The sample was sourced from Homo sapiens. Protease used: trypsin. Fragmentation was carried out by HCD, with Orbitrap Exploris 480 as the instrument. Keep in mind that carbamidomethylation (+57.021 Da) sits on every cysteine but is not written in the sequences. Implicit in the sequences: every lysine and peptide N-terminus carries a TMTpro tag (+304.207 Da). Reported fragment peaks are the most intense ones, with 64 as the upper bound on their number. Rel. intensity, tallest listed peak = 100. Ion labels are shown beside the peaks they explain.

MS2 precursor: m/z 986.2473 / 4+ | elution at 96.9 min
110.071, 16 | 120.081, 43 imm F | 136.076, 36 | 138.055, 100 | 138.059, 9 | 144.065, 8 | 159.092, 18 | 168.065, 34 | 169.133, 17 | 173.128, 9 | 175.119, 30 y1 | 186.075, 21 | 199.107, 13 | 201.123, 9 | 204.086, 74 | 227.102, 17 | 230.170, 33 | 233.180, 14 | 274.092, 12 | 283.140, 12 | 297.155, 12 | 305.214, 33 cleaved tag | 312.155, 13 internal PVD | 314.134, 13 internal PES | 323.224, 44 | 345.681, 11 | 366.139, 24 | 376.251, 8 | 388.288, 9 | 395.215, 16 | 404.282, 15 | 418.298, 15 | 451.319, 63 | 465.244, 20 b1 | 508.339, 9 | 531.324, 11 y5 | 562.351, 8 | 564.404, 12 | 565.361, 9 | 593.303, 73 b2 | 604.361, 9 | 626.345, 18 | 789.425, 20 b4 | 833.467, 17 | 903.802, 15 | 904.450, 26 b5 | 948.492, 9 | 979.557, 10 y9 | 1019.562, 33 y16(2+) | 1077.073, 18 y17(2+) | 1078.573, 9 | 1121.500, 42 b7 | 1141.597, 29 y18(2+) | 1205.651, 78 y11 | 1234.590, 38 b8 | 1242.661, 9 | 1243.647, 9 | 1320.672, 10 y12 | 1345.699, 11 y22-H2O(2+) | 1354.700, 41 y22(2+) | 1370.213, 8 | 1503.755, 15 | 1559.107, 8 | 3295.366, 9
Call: CQPVDCGIPESIEN[Deamidated]GKVEDPESTLFGSVIR (90%)
Modified residues: deamidation on N14
Chemical formula: C157[13C]14H275N39[15N]4O58S2
Calculated monoisotopic mass: 3940.9684 Da
Cleavages seen: 14 of 29
Protein match: Complement C1s subcomponent (C1S, P09871)
Residues: 354-383
Precursor neutral mass: 3940.960 Da
Stretches of unproven order: P3-V4, C6-G7, P9-I12, G15-E18, P20-E21, S22-F25, G26-I29